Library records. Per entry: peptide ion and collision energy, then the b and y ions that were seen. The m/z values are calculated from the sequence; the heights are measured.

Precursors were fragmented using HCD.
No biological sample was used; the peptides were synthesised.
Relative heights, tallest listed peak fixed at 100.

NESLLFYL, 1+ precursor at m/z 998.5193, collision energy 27
244.093 85 b2 | 295.165 42 y2 | 331.125 54 b3 | 444.209 95 b4 | 557.293 100 b5 | 704.361 41 b6

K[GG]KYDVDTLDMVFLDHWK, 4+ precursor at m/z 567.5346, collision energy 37
147.113 12 y1 | 333.192 30 y2 | 349.685 3 y5^2 | 371.240 10 b2 | 423.219 14 y6^2 | 432.217 4 b6^2 | 470.251 40 y3 | 472.753 5 y7^2 | 482.740 14 b7^2 | 539.282 5 b8^2 |
540.269 6 y13^3 | 585.278 34 y4 | 595.787 7 y9^2 | 596.796 20 b9^2 | 649.330 18 b4 | 652.329 5 y10^2 | 698.362 46 y5 | 748.399 19 b5 | 845.430 100 y6 | 863.426 18 b6 |
944.499 32 y7 | 964.473 14 b7 | 1075.539 10 y8 | 1077.557 5 b8 | 1190.566 22 y9 | 1192.584 11 b9

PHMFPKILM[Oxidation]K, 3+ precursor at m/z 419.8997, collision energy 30
147.113 64 y1 | 235.119 100 b2 | 294.148 27 y2 | 366.159 21 b3 | 373.236 30 y6^2 | 407.232 38 y3 | 446.770 5 y7^2 | 512.290 19 y8^2 | 513.228 30 b4 | 520.316 28 y4 |
580.820 41 y9^2 | 648.411 6 y5 | 745.464 32 y6 | 892.532 13 y7

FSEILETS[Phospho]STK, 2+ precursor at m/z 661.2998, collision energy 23
147.113 6 y1 | 235.108 28 b2 | 248.160 3 y2 | 364.150 45 b3 | 477.234 45 b4 | 502.191 8 y4 | 544.250 9 y9^2 | 587.766 5 y10^2 | 590.318 18 b5 | 719.361 8 b6 |
732.281 36 y6 | 845.365 100 y7 | 958.449 40 y8 | 1087.492 25 y9 | 1174.524 17 y10

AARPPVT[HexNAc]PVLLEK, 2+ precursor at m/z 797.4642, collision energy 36
147.113 100 y1 | 276.155 83 y2 | 299.183 97 b3 | 389.239 75 y3 | 396.235 8 b4 | 502.324 46 y4 | 592.357 25 b6 | 698.445 46 y6 | 896.484 8 b7 | 1205.689 30 b10 |
1318.773 24 b11 | 1447.816 26 b12

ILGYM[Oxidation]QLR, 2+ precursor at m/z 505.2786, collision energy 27
175.119 3 y1 | 227.175 23 b2 | 282.152 1 y4^2 | 284.197 4 b3 | 288.203 1 y2 | 363.684 4 y5^2 | 392.195 5 y6^2 | 416.262 3 y3 | 448.737 27 y7^2 | 563.297 10 y4 |
726.360 6 y5 | 783.382 100 y6 | 896.466 16 y7

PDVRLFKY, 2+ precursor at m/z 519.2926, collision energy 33
182.081 60 y1 | 213.087 42 b2 | 291.174 6 b5^2 | 310.176 32 y2 | 364.708 6 b6^2 | 413.253 52 y6^2 | 428.756 100 b7^2 | 468.257 24 b4 | 581.341 29 b5 | 726.430 11 y5 |
728.409 77 b6 | 825.498 45 y6 | 856.504 36 b7 | 940.525 60 y7

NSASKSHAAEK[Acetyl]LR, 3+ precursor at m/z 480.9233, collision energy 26
175.119 4 y1 | 202.082 25 b2 | 273.119 5 b3 | 288.203 2 y2 | 356.672 7 b7^2 | 365.216 6 y6^2 | 392.191 8 b8^2 | 427.709 3 b9^2 | 433.746 4 y7^2 | 458.309 7 y3 |
477.262 16 y8^2 | 492.231 1 b10^2 | 541.309 7 y9^2 | 577.283 1 b11^2 | 584.825 52 y10^2 | 587.351 16 y4 | 620.344 100 y11^2 | 658.388 29 y5 | 663.860 48 y12^2 | 712.337 3 b7 |
729.425 16 y6 | 866.484 5 y7 | 953.516 5 y8

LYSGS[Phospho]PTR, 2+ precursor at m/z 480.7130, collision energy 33
175.119 25 y1 | 276.167 2 y2 | 277.155 27 b2 | 342.639 1 y6^2 | 364.187 3 b3 | 373.219 56 y3 | 424.171 9 y7^2 | 540.218 4 y4 | 597.239 11 y5 | 684.271 100 y6 |
847.335 31 y7

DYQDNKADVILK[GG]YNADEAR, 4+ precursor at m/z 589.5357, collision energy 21
175.119 4 y1 | 246.156 6 y2 | 279.098 22 b2 | 375.199 8 y3 | 407.156 5 b3 | 436.230 7 y10^3 | 475.696 16 b8^2 | 490.226 23 y4 | 525.230 13 b9^2 | 531.274 4 y13^3 |
540.757 34 y8^2 | 561.263 16 y5 | 581.772 12 b10^2 | 597.299 100 y9^2 | 638.314 7 b11^2 | 650.329 38 y16^3 | 653.841 46 y10^2 | 675.306 14 y6 | 693.015 63 y17^3 | 703.375 13 y11^2 |
760.889 12 y12^2 | 838.369 14 y7 | 950.385 27 b8 | 1049.453 30 b9 | 1080.507 5 y8 | 1162.537 7 b10

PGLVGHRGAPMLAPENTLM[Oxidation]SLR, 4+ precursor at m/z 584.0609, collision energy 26
155.081 3 b2 | 175.119 5 y1 | 268.166 3 b3 | 318.181 3 y5^2 | 358.527 2 b11^3 | 367.234 2 b4 | 368.705 2 y6^2 | 375.235 7 y3 | 396.222 4 b12^3 | 423.241 4 b9^2 |
452.252 2 b14^3 | 471.767 2 b10^2 | 522.270 26 y4 | 533.280 4 b16^3 | 537.287 33 b11^2 | 538.774 54 y9^2 | 566.963 10 b17^3 | 574.292 5 y10^2 | 593.829 50 b12^2 | 629.348 100 b13^2 |
635.354 18 y5 | 696.355 1 y12^2 | 736.402 8 y6 | 742.396 14 b15^2 | 799.417 14 b16^2 | 845.474 4 b9 | 849.941 11 b17^2 | 850.445 19 y7 | 906.483 1 b18^2 | 979.488 3 y8 |
1073.567 1 b11 | 1076.541 11 y9 | 1186.651 1 b12 | 1257.688 3 b13

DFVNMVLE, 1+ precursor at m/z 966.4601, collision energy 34
148.060 5 y1 | 261.145 21 y2 | 263.103 83 b2 | 360.213 2 y3 | 362.171 68 b3 | 476.214 85 b4 | 607.254 100 b5 | 706.323 14 b6

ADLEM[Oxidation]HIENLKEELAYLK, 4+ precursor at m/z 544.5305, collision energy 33
147.113 62 y1 | 187.071 68 b2 | 260.197 37 y2 | 300.155 9 b3 | 423.260 20 y3 | 488.277 4 y12^3 | 494.297 22 y4 | 497.284 21 y8^2 | 533.963 12 y13^3 | 553.826 3 y9^2 |
582.975 41 y14^3 | 607.381 20 y5 | 610.848 17 y10^2 | 625.989 26 y15^3 | 663.684 100 y16^3 | 675.369 26 y11^2 | 702.026 77 y17^3 | 720.345 3 b12^2 | 731.911 29 y12^2 | 736.424 29 y6 |
800.441 44 y13^2 | 841.409 6 b14^2 | 865.467 82 y7 | 873.958 19 y14^2 | 938.480 11 y15^2 | 993.562 22 y8 | 1220.688 4 y10 | 1349.731 7 y11